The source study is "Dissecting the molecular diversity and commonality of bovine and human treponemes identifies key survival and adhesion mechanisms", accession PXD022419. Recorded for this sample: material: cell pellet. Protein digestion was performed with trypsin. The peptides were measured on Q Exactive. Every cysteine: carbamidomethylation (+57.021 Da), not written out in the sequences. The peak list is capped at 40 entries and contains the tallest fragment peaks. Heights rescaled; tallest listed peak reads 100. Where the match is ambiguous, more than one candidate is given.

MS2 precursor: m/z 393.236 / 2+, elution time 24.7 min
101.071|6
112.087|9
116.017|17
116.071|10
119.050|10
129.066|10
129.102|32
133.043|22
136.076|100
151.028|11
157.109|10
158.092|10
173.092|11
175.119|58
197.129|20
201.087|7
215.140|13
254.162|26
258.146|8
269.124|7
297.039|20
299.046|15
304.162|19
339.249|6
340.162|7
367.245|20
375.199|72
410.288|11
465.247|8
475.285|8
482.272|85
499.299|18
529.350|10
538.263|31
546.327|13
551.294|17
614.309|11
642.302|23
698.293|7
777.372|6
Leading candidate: QQGALLR (very likely, 90%)
Mods: none; Formula: C33H60N12O10; Monoisotopic mass: 784.4555 Da; Intensity explained: 13%; Backbone bonds with an ion: 2 of 6; Protein: ABC transporter permease (FUT82_09540, A0A0B7GT25); Measured neutral mass: 784.457 Da; Order taken from the database: G3-L6
Explained peaks: 175.119 = y1 +R, 529.350 = y5, 157.109 = y1-H2O, 158.092 = y1-NH3, 101.071 = a1, 112.087 = Imm-R-NH3
Another precursor seems to contribute: RPIDCYAER (3+), giving 254.162 = b2, 304.162 = y2, 367.245 = b3, 375.199 = y3, 482.272 = b4, 538.263 = y4, 642.302 = b5, 698.293 = y5